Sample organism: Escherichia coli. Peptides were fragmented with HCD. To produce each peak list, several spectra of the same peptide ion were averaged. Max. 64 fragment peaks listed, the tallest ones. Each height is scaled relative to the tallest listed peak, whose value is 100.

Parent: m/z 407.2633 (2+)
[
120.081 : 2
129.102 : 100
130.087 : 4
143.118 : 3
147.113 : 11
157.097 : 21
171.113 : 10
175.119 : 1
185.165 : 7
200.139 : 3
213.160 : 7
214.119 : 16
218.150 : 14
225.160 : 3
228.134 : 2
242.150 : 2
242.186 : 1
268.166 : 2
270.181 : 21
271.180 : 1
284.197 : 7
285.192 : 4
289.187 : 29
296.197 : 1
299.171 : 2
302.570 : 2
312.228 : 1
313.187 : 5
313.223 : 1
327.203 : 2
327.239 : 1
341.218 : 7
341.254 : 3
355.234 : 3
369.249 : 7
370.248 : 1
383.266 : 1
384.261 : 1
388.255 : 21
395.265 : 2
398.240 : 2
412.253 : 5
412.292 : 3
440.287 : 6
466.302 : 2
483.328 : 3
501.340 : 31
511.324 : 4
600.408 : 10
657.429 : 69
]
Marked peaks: 147.113 y1+ +K, 218.150 y2+ +A, 289.187 y3+ +A, 388.255 y4+ +V, 501.340 y5+ +L, 600.408 y6+ +V, 657.429 y7+ +G, 157.097 b1+ +[Carbamyl]-I, 214.119 b2+ +G, 313.187 b3+ +V, 130.087 y1-NH3+, 200.139 y2-H2O+, 271.180 y3-H2O+, 370.248 y4-H2O+, 129.102 a1+, 285.192 a3+, 143.118 internal VA-CO, 171.113 internal VA, 185.165 internal VL-CO, 213.160 internal VL, 242.150 internal VAA, 270.181 internal GVL, 284.197 internal LVA, 312.228 internal VLV, 355.234 internal LVAA, 369.249 internal GVLV, 383.266 internal VLVA
Best candidate: [Carbamyl]-IGVLVAAK (confidence 99%)
Monoisotopic mass: 812.5120 Da; Cleavages seen: 7 of 7; From protein: Elongation factor Ts (tsf, P0A6P1); Species: Escherichia coli; Order taken from the database: none